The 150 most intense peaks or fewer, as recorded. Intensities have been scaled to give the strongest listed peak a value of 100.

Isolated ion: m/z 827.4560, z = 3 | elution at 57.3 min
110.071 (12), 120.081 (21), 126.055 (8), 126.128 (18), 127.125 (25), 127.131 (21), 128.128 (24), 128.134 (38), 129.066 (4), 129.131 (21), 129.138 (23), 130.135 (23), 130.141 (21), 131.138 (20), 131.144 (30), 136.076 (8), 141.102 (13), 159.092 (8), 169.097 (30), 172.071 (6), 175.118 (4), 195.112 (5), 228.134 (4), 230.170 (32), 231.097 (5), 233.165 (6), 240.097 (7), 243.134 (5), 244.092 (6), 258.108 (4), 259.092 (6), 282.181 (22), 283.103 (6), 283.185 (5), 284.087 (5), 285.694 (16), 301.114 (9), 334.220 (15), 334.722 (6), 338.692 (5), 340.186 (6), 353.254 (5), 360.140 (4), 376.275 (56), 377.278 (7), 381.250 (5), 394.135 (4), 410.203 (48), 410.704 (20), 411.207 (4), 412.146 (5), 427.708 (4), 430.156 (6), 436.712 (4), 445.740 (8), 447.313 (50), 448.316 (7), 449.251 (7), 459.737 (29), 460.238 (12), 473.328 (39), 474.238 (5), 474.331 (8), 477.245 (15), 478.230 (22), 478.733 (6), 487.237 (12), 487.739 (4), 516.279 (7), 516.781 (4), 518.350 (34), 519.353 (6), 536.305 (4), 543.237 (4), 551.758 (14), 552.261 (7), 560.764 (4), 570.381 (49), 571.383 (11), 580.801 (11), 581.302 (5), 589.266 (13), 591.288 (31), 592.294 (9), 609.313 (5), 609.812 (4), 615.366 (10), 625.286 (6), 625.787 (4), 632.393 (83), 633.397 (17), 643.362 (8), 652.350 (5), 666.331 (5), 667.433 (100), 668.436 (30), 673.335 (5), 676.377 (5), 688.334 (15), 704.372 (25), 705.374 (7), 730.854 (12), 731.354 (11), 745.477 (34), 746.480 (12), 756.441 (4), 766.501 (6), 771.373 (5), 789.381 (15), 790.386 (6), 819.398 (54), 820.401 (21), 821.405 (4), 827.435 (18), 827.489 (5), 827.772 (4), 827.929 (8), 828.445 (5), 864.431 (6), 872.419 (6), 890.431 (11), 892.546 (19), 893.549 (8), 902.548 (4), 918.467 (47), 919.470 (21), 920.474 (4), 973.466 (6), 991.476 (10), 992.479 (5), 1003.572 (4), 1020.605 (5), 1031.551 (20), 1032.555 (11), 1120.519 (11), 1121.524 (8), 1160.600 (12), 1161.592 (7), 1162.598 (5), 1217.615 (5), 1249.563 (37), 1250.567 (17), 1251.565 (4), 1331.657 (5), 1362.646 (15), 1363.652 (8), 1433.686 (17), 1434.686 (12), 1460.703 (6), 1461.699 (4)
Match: [+229.1629]-EDDVTTTEELAPALVPPPK[+229.1629]
Match confidence: 0.99
Other contenders: n/a
Molecular formula: C105[13C]8H184N22[15N]2O37
Calculated mass: 2479.3463 Da
Explained intensity: 43%
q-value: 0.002
Neutral mass: 2479.346 Da
Order not shown by the fragments: E1-D2, P12-L14
What each peak is: y4 at 667.43; y1 at 376.28; y3 at 570.38; y2 at 473.33; reporter ion at 128.13; b9 at 1249.56; cleaved tag at 230.17; reporter ion at 131.14; y4 isotope at 668.44; reporter ion at 127.13; reporter ion at 128.13; reporter ion at 129.14; reporter ion at 130.14; int LAP at 282.18; reporter ion at 129.13; reporter ion at 127.13; reporter ion at 130.14; reporter ion at 131.14; reporter ion at 126.13; b9 isotope at 1250.57; b11 at 1433.69; y3++ at 285.69; y4++ at 334.22; b5 at 789.38; b10 at 1362.65; b4 at 688.33; b3 at 589.27; b11 isotope at 1434.69; b6 at 890.43; b8 at 1120.52; y3 isotope at 571.38; b7 at 991.48; b10 isotope at 1363.65; y2 isotope at 474.33; b8 isotope at 1121.52; y1 isotope at 377.28; y4++ isotope at 334.72; b7-H2O at 973.47; b5 isotope at 790.39; y5 at 766.50; b6-H2O at 872.42; b7 isotope at 992.48; int PALV at 381.25; b2 at 474.24; b5-H2O at 771.37; int LAP isotope at 283.19; b9 2nd isotope at 1251.57; int TEE at 360.14

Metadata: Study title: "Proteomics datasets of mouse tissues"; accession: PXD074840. This one is from Mus musculus. Recorded for this sample: strain: C57BL/6N; sex: male and female mixed in TMT set. Cleavage enzyme: trypsin. Instrument and fragmentation method: Orbitrap Exploris 240, HCD.